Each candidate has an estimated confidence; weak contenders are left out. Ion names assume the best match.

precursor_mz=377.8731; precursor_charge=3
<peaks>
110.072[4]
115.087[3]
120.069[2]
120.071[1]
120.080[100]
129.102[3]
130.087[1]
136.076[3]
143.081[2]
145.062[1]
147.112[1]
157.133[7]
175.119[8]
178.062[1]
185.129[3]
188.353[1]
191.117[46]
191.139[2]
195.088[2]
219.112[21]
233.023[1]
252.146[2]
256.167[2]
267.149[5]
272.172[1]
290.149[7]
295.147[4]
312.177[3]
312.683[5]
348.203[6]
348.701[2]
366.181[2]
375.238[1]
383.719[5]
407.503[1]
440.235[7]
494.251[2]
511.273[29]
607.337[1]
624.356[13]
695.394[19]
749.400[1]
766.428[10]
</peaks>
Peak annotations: -
Likeliest peptide: no confident match
Precursor neutral mass: 1130.597 Da

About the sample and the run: The digest was prepared with trypsin. MS2 spectra: HCD, acquired on Orbitrap Exploris 480.